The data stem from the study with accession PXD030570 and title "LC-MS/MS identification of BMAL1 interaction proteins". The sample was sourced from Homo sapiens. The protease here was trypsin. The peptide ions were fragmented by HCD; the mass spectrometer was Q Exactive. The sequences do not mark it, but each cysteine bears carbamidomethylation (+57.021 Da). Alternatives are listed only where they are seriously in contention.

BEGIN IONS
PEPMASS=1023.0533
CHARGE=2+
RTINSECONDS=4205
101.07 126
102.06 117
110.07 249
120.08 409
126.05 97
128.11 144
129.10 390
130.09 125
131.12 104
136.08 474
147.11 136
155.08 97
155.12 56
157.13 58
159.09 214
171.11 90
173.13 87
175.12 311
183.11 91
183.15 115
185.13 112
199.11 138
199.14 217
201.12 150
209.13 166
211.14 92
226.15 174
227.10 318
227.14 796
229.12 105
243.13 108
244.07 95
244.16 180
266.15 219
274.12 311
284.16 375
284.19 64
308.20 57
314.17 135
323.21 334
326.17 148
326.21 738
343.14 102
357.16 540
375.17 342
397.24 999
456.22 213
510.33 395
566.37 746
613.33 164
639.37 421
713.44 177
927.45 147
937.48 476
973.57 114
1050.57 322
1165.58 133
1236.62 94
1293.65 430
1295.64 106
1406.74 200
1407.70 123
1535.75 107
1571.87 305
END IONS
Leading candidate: [+42.0106]-IAVALEIGADLPSNHVIDR
How sure: 85%
Modifications: acetylation on the N-terminus | Calculated monoisotopic mass: 2044.0953 Da | Cleavages seen: 12 of 18 | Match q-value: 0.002 | Order not shown by the fragments: I1-A2, P12-N14, H15-D18
Fragment ions:
m/z 102.06: imm E
m/z 110.07: imm H
m/z 128.11: a1
m/z 157.13: int(AL-CO)
m/z 171.11: int(AV)
m/z 175.12: y1
m/z 183.15: int(LP-CO)
m/z 185.13: int(AL)
m/z 199.14: a2
m/z 201.12: int(DL-CO)
m/z 209.13: b2-H2O
m/z 211.14: int(LP)
m/z 227.14: b2
m/z 229.12: int(DL)
m/z 243.13: int(LE)
m/z 284.19: int(VAL)
m/z 308.20: b3-H2O
m/z 314.17: int(ALE)
m/z 326.17: int(DLP)
m/z 326.21: b3
m/z 397.24: b4
m/z 510.33: b5
m/z 639.37: b6
m/z 937.48: y8
m/z 1050.57: y9
m/z 1165.58: y10
m/z 1236.62: y11
m/z 1293.65: y12
m/z 1406.74: b14
m/z 1535.75: y14